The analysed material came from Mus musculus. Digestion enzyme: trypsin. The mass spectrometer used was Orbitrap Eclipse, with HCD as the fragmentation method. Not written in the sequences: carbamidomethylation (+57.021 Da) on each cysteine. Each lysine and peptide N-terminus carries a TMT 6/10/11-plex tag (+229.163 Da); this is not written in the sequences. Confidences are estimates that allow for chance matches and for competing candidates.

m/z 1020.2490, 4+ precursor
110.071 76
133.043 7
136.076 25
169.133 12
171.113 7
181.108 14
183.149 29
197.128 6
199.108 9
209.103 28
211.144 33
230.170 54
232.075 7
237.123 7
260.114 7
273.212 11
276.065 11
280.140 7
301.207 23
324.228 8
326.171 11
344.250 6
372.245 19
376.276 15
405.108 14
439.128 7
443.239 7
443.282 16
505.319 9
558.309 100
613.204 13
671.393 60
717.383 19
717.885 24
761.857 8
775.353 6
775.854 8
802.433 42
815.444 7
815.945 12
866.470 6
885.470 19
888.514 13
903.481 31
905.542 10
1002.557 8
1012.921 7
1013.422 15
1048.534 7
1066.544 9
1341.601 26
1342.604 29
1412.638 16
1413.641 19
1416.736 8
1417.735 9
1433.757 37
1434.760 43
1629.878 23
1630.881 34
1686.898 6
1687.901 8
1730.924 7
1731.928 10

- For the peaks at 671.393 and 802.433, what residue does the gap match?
  The spacing of 131.040 matches methionine (M), whose residue mass is 131.040.

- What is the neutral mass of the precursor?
  From (m/z − 1.00728) × 4 we get 4076.967 Da.

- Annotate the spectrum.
  110.071 immonium H, 133.043 immonium C(cam), 136.076 immonium Y, 169.133 int(PV-CO), 171.113 int(TP-CO), 181.108 int(AH-CO), 183.149 int(PL-CO), 197.128 int(PV), 199.108 int(TP), 209.103 int(AH), 211.144 int(PL), 230.170 tag ion, 232.075 int(AC), 273.212 a1, 276.065 int(CD), 280.140 int(AHA), 301.207 b1, 324.228 int(PLI), 326.171 int(DPL), 344.250 a2, 372.245 b2, 376.276 y1, 405.108 int(CED), 439.128 int(YCD), 443.282 b3, 505.319 y2, 558.309 b4, 671.393 b5, 717.383 y10++, 717.885 y10++ 13C, 775.353 b12++, 775.854 b12++ 13C, 802.433 b6, 815.444 y12++, 815.945 y12++ 13C, 885.470 b7-H2O, 888.514 y5-NH3, 903.481 b7, 905.542 y5, 1002.557 y6-NH3, 1012.921 b16++, 1013.422 b16++ 13C, 1048.534 b8-H2O, 1066.544 b8, 1341.601 b10, 1342.604 b10 13C, 1412.638 b11, 1413.641 b11 13C, 1416.736 y10-NH3, 1417.735 y10-NH3 13C, 1433.757 y10, 1434.760 y10 13C, 1629.878 y12, 1630.881 y12 13C, 1730.924 y13, 1731.928 y13 13C

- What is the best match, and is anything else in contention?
  #1 AAADLMTYCDAHACEDPLITPVPTSENPFREK (99%)

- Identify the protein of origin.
  Guanine nucleotide-binding protein G(I)/G(S)/G(O) subunit gamma-3 (Gng3, P63216), residues 37 to 68.

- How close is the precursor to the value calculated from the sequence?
  The deviation from the calculated m/z of 1020.2495 is -0.5 ppm.

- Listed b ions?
  b1, b2, b3, b4, b5, b6, b7, b8, b10, b11, b12 and b16.

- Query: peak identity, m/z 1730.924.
  The m/z 1730.924 peak is y13, meaning the last 13 residues (TPVPTSENPFREK), charge 1+.